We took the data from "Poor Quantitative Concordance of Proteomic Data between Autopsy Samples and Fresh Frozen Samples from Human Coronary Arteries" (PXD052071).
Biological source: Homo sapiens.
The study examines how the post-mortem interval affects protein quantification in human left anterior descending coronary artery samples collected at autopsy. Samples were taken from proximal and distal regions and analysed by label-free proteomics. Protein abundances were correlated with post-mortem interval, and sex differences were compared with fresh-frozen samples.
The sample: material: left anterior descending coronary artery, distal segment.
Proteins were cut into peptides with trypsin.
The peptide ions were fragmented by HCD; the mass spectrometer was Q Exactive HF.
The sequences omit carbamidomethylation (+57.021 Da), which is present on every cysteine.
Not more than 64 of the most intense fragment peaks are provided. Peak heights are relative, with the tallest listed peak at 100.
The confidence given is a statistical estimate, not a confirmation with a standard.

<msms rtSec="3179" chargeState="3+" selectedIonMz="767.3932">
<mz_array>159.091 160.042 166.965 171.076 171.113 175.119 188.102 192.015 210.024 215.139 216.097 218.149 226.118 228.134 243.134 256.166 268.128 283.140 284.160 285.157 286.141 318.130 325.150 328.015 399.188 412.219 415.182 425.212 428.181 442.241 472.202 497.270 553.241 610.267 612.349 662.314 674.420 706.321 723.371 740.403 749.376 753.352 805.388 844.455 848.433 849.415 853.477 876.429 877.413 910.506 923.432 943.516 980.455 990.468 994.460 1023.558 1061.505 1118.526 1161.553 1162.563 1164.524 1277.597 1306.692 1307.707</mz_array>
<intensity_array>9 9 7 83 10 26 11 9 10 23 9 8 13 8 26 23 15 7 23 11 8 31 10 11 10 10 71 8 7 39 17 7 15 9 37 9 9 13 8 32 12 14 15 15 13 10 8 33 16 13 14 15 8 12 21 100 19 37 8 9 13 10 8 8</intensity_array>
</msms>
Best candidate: GVQGPQGEP(ox)GAP(ox)GLP(ox)GIQGLP(ox)GPR [65%]
Precursor neutral mass: 2299.158 Da
What each peak is: 175.119 y1, 268.128 b3-NH3, 283.140 int(QGP), 284.160 int(P(ox)GL), 285.157 b3, 325.150 b4-NH3, 412.219 int(P(ox)GIQ), 425.212 y4-NH3, 428.181 int(QGEP(ox)), 442.241 y4, 612.349 y6, 723.371 y7-NH3, 740.403 y7, 753.352 b8, 853.477 y8, 910.506 y9, 923.432 b10, 994.460 b11, 1023.558 y10, 1164.524 b13, 1277.597 b14, 1306.692 y13, 1307.707 y13+i